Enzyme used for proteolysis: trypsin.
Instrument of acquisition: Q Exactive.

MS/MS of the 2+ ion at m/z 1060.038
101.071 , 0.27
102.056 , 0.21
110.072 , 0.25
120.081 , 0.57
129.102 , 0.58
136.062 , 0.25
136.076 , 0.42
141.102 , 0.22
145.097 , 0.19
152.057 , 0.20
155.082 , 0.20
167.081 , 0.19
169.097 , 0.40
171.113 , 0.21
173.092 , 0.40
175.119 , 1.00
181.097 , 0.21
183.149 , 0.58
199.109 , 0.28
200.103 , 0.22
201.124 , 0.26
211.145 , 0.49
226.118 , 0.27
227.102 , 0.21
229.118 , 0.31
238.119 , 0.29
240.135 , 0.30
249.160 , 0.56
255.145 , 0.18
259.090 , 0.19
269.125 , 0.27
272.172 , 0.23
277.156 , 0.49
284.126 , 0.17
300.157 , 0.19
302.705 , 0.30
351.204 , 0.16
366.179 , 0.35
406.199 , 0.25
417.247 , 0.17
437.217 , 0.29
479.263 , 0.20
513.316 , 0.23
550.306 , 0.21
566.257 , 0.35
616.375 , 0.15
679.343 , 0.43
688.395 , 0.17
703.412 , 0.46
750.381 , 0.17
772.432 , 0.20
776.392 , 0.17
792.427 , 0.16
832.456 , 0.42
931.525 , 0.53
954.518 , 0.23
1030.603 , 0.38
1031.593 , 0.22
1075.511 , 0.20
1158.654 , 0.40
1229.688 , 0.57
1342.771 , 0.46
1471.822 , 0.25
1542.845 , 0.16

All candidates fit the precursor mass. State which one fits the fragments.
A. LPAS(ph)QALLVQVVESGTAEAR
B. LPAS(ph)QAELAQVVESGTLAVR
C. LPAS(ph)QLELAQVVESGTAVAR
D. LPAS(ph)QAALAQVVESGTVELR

Which one? B, LPAS(ph)QAELAQVVESGTLAVR. Looking at matched b and y ions, we get 4 for A, 12 for B, 3 for C and 5 for D.

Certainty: 0.90
Annotated peaks: 175.119 y1 | 183.149 a2 | 1229.688 y12 | 931.525 y9 | 211.145 b2 | 703.412 y7 | 1342.771 y13 | 679.343 b7-H3PO4 | 832.456 y8 | 1158.654 y11 | 1030.603 y10 | 101.071 immonium Q | 1471.822 y14 | 954.518 y19-H3PO4++ | 550.306 b6-H3PO4 | 102.056 immonium E | 479.263 b5-H3PO4 | 792.427 b8-H3PO4 | 1542.845 y15 | 351.204 b4-H3PO4 | 616.375 y6